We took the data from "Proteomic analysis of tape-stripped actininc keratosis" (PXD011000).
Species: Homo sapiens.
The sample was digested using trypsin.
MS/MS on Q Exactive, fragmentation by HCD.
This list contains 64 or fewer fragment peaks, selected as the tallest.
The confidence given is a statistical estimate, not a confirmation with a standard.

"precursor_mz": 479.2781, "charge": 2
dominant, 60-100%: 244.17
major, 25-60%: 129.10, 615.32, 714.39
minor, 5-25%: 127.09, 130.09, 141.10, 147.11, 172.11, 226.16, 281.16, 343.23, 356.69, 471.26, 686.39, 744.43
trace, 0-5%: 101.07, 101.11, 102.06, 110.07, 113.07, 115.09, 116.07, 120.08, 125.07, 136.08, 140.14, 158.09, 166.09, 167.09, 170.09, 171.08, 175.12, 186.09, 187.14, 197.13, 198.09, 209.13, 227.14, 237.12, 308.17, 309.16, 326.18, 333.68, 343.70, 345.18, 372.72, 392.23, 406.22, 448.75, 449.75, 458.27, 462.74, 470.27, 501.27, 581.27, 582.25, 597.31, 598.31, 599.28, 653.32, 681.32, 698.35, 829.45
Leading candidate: [Carbamidomethyl]-RKGTDVPK, very likely
Formula: C40H72N14O13
Calculated mass: 956.5403 Da
Error: +1.4 ppm
Intensity explained: 67%
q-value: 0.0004
Precursor neutral mass: 956.542 Da
Fragment assignments: 147.11 y1, 244.17 y2, 343.23 y3, 744.43 y7, 372.72 y7^2+, 615.32 b5, 308.17 b5^2+, 714.39 b6, 406.22 b7^2+, 129.10 y1-H2O, 130.09 y1-NH3, 226.16 y2-H2O, 227.14 y2-NH3, 598.31 y6-H2O, 597.31 b5-H2O, 686.39 a6, 470.27 p-H2O^2+, 197.13 int VP, 101.11 immonium K